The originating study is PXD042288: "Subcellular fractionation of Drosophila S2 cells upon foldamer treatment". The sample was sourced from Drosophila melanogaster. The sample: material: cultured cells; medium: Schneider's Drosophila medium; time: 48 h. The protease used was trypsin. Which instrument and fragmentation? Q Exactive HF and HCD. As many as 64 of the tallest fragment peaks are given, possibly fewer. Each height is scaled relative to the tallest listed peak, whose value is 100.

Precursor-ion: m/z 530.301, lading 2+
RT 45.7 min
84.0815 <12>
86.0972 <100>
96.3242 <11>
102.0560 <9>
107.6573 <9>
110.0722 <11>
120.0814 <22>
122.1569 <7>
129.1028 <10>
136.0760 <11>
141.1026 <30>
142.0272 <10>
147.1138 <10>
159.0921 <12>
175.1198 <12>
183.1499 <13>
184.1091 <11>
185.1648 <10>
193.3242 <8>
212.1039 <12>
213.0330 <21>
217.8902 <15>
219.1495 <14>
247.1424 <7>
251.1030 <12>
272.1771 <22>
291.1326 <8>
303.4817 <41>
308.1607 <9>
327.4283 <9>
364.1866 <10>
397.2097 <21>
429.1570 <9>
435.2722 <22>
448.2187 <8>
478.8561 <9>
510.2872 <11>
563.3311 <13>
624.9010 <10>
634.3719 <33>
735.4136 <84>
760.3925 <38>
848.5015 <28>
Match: NPLTAQFIR (99%)
Modified residues: none | Formula: C48H78N14O13 | Theoretical neutral mass: 1058.5873 Da | Explained intensity: 45% | Backbone bonds with an ion: 6 of 8 | Species: Drosophila melanogaster | Residues whose order the peaks leave open: N1-P2, F7-I8
Fragment matches:
86.10  immonium L/I
735.41  y6
634.37  y5
848.50  y7
120.08  immonium F
435.27  y3
563.33  y4
175.12  y1
212.10  b2
184.11  a2
308.16  b3-NH3
448.22  int(TAQF)